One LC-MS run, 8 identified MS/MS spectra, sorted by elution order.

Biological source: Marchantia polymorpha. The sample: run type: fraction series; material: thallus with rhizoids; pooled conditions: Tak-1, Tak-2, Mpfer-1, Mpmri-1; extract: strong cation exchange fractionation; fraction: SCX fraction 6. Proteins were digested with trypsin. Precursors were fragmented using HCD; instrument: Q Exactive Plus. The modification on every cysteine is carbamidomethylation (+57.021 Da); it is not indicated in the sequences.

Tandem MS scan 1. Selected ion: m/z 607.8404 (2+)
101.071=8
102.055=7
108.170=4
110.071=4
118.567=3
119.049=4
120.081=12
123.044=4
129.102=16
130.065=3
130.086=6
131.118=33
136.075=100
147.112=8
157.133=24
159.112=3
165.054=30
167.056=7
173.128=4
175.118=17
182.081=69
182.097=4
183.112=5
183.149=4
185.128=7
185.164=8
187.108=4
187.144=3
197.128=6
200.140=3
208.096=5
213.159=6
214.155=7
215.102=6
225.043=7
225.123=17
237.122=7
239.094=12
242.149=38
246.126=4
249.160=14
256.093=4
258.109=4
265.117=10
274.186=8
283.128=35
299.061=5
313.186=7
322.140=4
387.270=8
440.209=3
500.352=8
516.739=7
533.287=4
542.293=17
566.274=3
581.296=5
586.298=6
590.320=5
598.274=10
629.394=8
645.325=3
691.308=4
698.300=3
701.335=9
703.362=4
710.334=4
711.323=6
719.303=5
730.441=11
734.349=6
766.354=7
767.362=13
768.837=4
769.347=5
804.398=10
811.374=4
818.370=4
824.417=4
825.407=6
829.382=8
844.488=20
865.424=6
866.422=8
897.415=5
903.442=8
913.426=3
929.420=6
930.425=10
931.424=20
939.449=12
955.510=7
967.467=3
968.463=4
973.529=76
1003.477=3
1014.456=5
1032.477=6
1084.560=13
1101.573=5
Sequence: LQENTELLVR (secure, 99%)
Marked peaks:
  101.071 imm. Q
  102.055 imm. E
  175.118 y1+
  214.155 a2+
  225.123 b2-NH3+
  242.149 b2+
  274.186 y2+
  387.270 y3+
  500.352 y4+
  542.293 y9-H2O++
  629.394 y5+
  698.300 b6-NH3+
  730.441 y6+
  811.374 b7-NH3+
  844.488 y7+
  955.510 y8-H2O+
  973.529 y8+
  1084.560 y9-NH3+
  1101.573 y9+

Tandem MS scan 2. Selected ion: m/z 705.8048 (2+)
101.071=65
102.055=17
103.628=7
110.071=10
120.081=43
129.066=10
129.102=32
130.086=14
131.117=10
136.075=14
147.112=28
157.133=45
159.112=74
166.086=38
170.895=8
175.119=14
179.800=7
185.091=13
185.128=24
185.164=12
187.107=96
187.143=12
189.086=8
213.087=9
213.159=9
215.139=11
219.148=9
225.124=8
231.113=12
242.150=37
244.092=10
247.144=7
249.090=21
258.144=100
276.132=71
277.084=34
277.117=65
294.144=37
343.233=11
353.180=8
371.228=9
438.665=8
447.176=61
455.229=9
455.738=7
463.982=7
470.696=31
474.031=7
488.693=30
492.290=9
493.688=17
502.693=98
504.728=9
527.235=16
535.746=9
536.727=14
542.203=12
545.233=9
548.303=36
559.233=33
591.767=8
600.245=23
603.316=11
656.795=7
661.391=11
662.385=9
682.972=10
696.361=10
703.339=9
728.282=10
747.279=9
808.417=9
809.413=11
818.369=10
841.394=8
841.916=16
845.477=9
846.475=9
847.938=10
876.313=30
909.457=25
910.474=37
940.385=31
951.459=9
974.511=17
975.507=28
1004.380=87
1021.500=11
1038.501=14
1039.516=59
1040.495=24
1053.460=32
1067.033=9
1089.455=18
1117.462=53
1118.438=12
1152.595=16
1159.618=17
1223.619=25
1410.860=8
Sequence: M[Oxidation]ESVHM[Oxidation]EQLQF (secure, 99%)
Marked peaks:
  101.071 imm. Q
  102.055 imm. E
  110.071 imm. H
  120.081 imm. F
  166.086 y1+
  213.087 b2-CH4SO+
  249.090 a2+
  276.132 y2-H2O+
  277.084 b2+
  277.117 y2-NH3+
  294.144 y2+
  438.665 b7++
  493.688 b8-H2O++
  502.693 b8++
  542.203 int HM[Oxidation]EQ
  559.233 b9++
  600.245 b5+
  747.279 b6+
  876.313 b7+
  940.385 b8-CH4SO+
  1004.380 b8+
  1053.460 b9-CH4SO+
  1117.462 b9+
Probable second peptide in the scan: SVAIETM[Oxidation]IGGTSVK, charge 2, m/z 704.87; its peaks: y1+ 147.112, b2+ 187.107, b3+ 258.144, b4+ 371.228, y6+ 548.303, y7+ 661.391, y8+ 808.417

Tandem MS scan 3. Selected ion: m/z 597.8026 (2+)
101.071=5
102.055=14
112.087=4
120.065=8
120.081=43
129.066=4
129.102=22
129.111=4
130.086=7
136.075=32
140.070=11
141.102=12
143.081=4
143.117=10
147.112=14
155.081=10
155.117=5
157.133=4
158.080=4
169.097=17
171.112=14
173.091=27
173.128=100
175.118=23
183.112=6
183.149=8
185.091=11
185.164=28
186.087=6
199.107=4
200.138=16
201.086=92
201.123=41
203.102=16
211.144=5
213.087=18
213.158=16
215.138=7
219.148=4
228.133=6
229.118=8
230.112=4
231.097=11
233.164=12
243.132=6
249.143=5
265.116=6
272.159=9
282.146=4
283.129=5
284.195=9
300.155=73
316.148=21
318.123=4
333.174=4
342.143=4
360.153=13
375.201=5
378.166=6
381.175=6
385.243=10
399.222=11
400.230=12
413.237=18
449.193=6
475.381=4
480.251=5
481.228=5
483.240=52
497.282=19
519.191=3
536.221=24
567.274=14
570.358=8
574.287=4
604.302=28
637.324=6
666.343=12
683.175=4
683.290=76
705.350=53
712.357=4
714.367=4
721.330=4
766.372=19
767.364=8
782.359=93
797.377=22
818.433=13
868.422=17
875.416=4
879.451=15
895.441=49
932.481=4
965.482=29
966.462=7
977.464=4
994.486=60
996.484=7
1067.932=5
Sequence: AEVIVFSNCR (secure, 99%)
Marked peaks:
  102.055 imm. E
  112.087 imm. R-NH3
  120.081 imm. F
  173.091 a2+
  175.118 y1+
  201.086 b2+
  272.159 a3+
  282.146 b3-H2O+
  300.155 b3+
  318.123 y2-NH3+
  385.243 a4+
  413.237 b4+
  449.193 y3+
  519.191 y4-NH3+
  536.221 y4+
  683.290 y5+
  782.359 y6+
  895.441 y7+

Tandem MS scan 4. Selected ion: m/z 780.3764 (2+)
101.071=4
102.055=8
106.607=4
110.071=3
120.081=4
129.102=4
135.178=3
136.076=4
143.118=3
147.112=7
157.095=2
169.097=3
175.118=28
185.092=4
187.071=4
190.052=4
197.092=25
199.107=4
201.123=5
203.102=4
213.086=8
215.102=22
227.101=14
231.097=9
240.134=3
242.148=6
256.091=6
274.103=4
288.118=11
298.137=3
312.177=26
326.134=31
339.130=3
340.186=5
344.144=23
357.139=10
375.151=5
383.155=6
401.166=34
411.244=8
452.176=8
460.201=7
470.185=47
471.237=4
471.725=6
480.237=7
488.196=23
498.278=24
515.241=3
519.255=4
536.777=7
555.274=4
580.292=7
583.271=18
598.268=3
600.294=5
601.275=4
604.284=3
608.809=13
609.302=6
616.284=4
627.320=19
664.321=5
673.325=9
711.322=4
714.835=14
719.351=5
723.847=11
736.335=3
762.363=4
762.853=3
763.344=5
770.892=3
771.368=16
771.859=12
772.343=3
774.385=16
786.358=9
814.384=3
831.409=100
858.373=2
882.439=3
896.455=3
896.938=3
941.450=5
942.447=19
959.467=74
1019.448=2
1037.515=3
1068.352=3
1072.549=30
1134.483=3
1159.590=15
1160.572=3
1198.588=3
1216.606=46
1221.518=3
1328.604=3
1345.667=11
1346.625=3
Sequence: [Acetyl]-ATEGSLQGFESVHR (secure, 99%)
Marked peaks:
  101.071 imm. Q
  102.055 imm. E
  110.071 imm. H
  120.081 imm. F
  175.118 y1+
  187.071 int EG
  197.092 b2-H2O+
  201.123 int SL
  203.102 int TE-CO
  213.086 int TE-H2O
  215.102 b2+
  231.097 int TE
  242.148 int LQ
  256.091 int EGS-H2O
  274.103 int EGS
  288.118 int TEG
  312.177 y2+
  326.134 b3-H2O+
  344.144 b3+
  375.151 int TEGS
  383.155 b4-H2O+
  401.166 b4+
  411.244 y3+
  460.201 a5+
  470.185 b5-H2O+
  471.237 y8-H2O++
  471.725 y8-NH3++
  480.237 y8++
  488.196 b5+
  498.278 y4+
  536.777 y9++
  580.292 y10++
  583.271 b6-H2O+
  600.294 y11-NH3++
  601.275 b6+
  608.809 y11++
  609.302 y5-H2O+
  627.320 y5+
  664.321 y12-H2O++
  673.325 y12++
  711.322 b7-H2O+
  723.847 y13++
  771.368 p-H2O++
  771.859 p-NH3++
  774.385 y6+
  786.358 b8+
  814.384 y7-NH3+
  831.409 y7+
  941.450 y8-H2O+
  942.447 y8-NH3+
  959.467 y8+
  1072.549 y9+
  1159.590 y10+
  1198.588 y11-H2O+
  1216.606 y11+
  1328.604 y12-NH3+

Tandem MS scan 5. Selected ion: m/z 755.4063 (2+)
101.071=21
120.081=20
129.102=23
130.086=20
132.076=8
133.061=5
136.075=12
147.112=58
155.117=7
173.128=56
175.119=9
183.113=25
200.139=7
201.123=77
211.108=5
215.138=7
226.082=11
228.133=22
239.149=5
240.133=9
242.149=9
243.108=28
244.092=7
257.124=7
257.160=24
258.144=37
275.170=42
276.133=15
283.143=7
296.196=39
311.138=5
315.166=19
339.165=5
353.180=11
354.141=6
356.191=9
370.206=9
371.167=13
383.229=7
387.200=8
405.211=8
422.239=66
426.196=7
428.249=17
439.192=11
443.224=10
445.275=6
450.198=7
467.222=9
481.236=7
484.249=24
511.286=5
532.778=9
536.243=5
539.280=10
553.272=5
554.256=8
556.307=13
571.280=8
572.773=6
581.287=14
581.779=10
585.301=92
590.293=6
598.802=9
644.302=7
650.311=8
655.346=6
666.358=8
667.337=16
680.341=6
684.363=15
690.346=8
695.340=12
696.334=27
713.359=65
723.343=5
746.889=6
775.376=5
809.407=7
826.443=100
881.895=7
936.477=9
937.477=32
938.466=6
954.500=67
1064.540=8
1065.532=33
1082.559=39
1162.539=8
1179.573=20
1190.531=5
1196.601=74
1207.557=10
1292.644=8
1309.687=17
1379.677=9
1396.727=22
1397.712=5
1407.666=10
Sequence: ISLNQQLQYFQK (secure, 99%)
Marked peaks:
  101.071 imm. Q
  120.081 imm. F
  129.102 y1-H2O+
  130.086 y1-NH3+
  136.075 imm. Y
  147.112 y1+
  173.128 a2+
  183.113 b2-H2O+
  200.139 int LN-CO
  201.123 b2+
  228.133 int LN
  242.149 int QL
  243.108 int NQ
  257.124 int QQ
  257.160 y2-H2O+
  258.144 y2-NH3+
  275.170 y2+
  276.133 int FQ
  283.143 int YF-CO
  296.196 b3-H2O+
  311.138 int YF
  315.166 int SLN
  356.191 int LNQ
  370.206 int QQL
  371.167 int NQQ
  405.211 y3-NH3+
  422.239 y3+
  428.249 b4+
  443.224 int SLNQ
  484.249 int LNQQ
  539.280 b5-NH3+
  556.307 b5+
  585.301 y4+
  590.293 y9-NH3++
  598.802 y9++
  655.346 y10++
  666.358 b6-H2O+
  667.337 b6-NH3+
  684.363 b6+
  690.346 y11-NH3++
  696.334 y5-NH3+
  713.359 y5+
  746.889 p-NH3++
  826.443 y6+
  937.477 y7-NH3+
  954.500 y7+
  1065.532 y8-NH3+
  1082.559 y8+
  1179.573 y9-NH3+
  1196.601 y9+
  1309.687 y10+
  1396.727 y11+

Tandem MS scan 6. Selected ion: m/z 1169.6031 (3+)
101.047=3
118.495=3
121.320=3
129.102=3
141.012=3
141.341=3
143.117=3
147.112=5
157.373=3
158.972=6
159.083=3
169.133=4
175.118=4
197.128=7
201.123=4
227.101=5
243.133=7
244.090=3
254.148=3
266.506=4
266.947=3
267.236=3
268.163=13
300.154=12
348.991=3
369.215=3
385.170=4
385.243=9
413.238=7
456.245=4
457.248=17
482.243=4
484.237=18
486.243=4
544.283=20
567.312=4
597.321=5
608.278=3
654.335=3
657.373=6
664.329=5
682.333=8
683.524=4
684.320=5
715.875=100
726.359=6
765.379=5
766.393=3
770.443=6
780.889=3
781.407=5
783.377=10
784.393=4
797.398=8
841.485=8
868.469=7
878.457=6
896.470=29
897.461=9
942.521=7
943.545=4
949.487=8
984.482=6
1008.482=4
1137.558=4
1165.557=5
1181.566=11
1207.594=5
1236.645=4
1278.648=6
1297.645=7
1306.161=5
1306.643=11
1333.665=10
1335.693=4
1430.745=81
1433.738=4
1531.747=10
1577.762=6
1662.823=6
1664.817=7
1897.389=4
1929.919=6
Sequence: LEGIPESAVPTPSPTTPVAMTPPMYTALLSPQGR (secure, 99%)
Marked peaks:
  169.133 int VP-CO
  175.118 y1+
  197.128 int VP
  201.123 int LS
  227.101 int PE
  243.133 b2+
  268.163 int GIP
  300.154 b3+
  385.170 int PESA
  385.243 a4+
  413.238 b4+
  457.248 y4+
  484.237 int PESAV
  544.283 y5+
  567.312 int PTTPVA
  657.373 y6+
  715.875 y13++
  726.359 b7+
  766.393 y14++
  770.443 y7+
  797.398 b8+
  841.485 y8+
  868.469 a9+
  878.457 b9-H2O+
  896.470 b9+
  942.521 y9+
  1236.645 y11+
  1278.648 b13+
  1297.645 y25-NH3++
  1306.161 y25++
  1430.745 y13+
  1662.823 y15+

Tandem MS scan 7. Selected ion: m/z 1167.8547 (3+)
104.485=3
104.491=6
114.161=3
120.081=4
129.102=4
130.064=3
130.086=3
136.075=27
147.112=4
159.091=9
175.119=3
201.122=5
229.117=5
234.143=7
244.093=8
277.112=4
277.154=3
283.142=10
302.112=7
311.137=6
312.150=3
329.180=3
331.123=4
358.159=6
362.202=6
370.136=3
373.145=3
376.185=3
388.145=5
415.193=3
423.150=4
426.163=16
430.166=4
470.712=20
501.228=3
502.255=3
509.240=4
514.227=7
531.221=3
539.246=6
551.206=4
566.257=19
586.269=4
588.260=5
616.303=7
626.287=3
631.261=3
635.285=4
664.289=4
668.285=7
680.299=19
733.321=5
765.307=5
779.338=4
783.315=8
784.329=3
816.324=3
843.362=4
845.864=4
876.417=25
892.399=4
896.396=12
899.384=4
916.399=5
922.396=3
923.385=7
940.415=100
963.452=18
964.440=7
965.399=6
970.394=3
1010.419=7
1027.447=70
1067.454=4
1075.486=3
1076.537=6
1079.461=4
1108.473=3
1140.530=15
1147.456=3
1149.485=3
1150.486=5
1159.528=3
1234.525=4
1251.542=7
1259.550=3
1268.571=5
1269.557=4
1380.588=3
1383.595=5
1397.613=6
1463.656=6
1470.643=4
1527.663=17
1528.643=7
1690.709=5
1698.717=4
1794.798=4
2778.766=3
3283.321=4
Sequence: YFDLEDLGNTTGAWDLYGSDQLSPYNGM[Oxidation]QSK (secure, 99%)
Marked peaks:
  120.081 imm. F
  129.102 y1-H2O+
  130.086 y1-NH3+
  136.075 imm. Y
  147.112 y1+
  159.091 imm. W
  201.122 int LS
  229.117 int DL
  234.143 y2+
  244.093 int DQ
  277.154 int LY
  283.142 a2+
  302.112 int WD
  311.137 b2+
  329.180 int QLS
  331.123 int SDQ
  358.159 int DLE
  362.202 y3+
  376.185 int FDL
  388.145 int GSDQ
  415.193 int WDL
  423.150 int YGSD
  426.163 b3+
  430.166 int GAWD
  470.712 y8++
  509.240 y4+
  514.227 y9++
  539.246 b4+
  566.257 y5+
  616.303 y6-CH4SO+
  626.287 y11-NH3++
  668.285 b5+
  680.299 y6+
  765.307 b6-H2O+
  783.315 b6+
  843.362 y7+
  845.864 y15++
  876.417 y8-CH4SO+
  896.396 b7+
  922.396 y8-H2O+
  923.385 y8-NH3+
  940.415 y8+
  963.452 y9-CH4SO+
  1010.419 y9-NH3+
  1027.447 y9+
  1067.454 b9+
  1076.537 y10-CH4SO+
  1108.473 y20-NH3++
  1140.530 y10+
  1251.542 b11-H2O+
  1269.557 b11+
  1380.588 b13-NH3+
  1397.613 b13+
  1470.643 y13+
  1527.663 y14+
  1698.717 b15+

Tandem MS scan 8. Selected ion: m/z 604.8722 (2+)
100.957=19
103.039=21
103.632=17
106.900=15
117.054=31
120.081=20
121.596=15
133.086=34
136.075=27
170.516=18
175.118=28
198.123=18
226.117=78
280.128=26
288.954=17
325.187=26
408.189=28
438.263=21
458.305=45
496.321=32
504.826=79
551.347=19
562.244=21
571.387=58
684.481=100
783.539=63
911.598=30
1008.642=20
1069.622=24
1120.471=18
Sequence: [Acetyl]-GTPQVILGLLR (secure, 99%)
Marked peaks:
  175.118 y1+
  198.123 int PQ-CO
  226.117 int PQ
  280.128 b3-H2O+
  325.187 int PQV
  408.189 b4-H2O+
  458.305 y4+
  496.321 y9-NH3++
  504.826 y9++
  551.347 int PQVIL
  571.387 y5+
  684.481 y6+
  783.539 y7+
  911.598 y8+
  1008.642 y9+